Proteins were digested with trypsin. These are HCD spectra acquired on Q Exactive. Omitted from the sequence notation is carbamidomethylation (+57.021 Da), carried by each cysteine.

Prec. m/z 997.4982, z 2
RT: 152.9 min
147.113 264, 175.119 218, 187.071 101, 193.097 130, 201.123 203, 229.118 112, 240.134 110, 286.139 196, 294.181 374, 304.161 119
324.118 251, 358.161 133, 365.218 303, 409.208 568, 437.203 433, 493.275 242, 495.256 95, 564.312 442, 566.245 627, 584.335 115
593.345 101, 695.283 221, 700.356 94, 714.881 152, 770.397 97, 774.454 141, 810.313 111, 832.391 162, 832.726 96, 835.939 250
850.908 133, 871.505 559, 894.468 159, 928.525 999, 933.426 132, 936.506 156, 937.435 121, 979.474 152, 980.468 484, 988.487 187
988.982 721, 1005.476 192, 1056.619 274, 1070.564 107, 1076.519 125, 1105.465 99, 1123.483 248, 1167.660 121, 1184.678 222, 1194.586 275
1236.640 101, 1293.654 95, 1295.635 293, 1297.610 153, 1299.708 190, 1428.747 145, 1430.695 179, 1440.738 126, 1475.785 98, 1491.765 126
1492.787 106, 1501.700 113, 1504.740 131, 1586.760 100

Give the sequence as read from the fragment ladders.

The precursor at m/z 997.4982, charge 2+, has a neutral mass of 1992.982 Da.

We read the y series from the C-terminus, starting from water plus a proton (19.018):
y1 147.113: +128.095 = K
y2 294.181: +147.068 = F
y3 365.218: +71.037 = A
y4 493.275: +128.057 = Q
y5 564.312: +71.037 = A
y7 774.454: +210.142 = a gap (could be L/I + P, in either order)
y8 871.505: +97.051 = P
y9 928.525: +57.020 = G
y10 1056.619: +128.094 = K
y11 1184.678: +128.059 = Q
y12 1299.708: +115.030 = D
y13 1428.747: +129.039 = E
Final y -> MH+: 565.24 = an unassigned stretch

In the b series, reading runs from the N-terminus and begins at a proton (1.007):
b(n) 324.118: +323.111 = a gap (could be C(+57.02) + Y, in either order)
b(n) 437.203: +113.085 = L/I
b(n) 566.245: +129.042 = E
b(n) 695.283: +129.038 = E
b(n) 810.313: +115.030 = D
b(n) 1123.483: +313.170 = an unassigned stretch

So far the sequence reads [323.111 Da]LEEDQKGP[210.142 Da]AQAFK, with masses in place of the unread parts. Leu and Ile weigh the same, so both are written L.

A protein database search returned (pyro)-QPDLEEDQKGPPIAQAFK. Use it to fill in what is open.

The gap of 323.111 is (pyro)-QPD, calculated 323.112.
The gap of 210.142 is PI, calculated 210.137.
The whole peptide comes to 1992.979 Da, against 1992.982 measured.

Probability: 0.99
Marked peaks:
- y9, 928.525
- precursor-NH3^2, 988.982
- b5, 566.245
- a4, 409.208
- y8, 871.505
- y5, 564.312
- b4, 437.203
- y2, 294.181
- y3, 365.218
- y10, 1056.619
- y1, 147.113
- b3, 324.118
- y15^2, 835.939
- b10, 1123.483
- y4, 493.275
- y11, 1184.678
- b6, 695.283
- internal-DL-CO, 201.123
- y12, 1299.708
- precursor-H2O^2, 988.487
- y13^2, 714.881
- y13, 1428.747
- y7, 774.454
- internal-DLE, 358.161
- b16^2, 850.908
- y11-NH3, 1167.660
- y11-NH3^2, 584.335
- internal-DL, 229.118
- b7, 810.313
- y14-H2O^2, 770.397